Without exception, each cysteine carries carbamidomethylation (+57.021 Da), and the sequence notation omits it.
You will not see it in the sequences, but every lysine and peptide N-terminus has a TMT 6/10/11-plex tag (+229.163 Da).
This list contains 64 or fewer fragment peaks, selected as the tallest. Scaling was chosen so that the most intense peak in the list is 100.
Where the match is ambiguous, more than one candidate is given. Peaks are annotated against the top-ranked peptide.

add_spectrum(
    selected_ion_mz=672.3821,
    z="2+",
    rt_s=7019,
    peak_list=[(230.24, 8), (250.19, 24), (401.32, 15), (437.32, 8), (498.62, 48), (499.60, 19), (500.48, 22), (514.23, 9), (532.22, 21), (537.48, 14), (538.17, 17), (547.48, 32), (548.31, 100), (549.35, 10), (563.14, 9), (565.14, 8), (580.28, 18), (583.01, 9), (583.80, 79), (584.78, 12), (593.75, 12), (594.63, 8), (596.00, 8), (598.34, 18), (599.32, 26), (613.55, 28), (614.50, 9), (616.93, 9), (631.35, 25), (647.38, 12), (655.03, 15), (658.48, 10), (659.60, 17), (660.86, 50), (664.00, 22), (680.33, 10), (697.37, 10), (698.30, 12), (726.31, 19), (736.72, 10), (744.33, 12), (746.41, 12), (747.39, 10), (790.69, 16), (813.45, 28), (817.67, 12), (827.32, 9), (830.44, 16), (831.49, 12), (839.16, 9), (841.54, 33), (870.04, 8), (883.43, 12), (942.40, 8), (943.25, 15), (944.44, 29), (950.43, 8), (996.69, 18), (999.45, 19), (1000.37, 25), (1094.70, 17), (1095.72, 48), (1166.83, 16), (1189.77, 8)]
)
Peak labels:
250.19  y2 +AC
647.38  y6
746.41  y7 +V
942.40  y9 +PV
598.34  b4
697.37  b5 +V
1094.70  b9
580.28  b4-H2O
Suggested sequence: ATPVVGQLVAC
Estimated probability: 65%
Lower-ranked matches: none in contention
Precursor neutral mass: 1342.750 Da

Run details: Biological source: Paratrimastix pyriformis. Recorded for this sample: material: cells; tmt channels: differential centrifugation subcellular fractions (LOPIT). The peptides come from proteins digested with trypsin. Spectra from Orbitrap Fusion, fragmentation method CID. The fragment scans are low resolution (about ±0.5 m/z).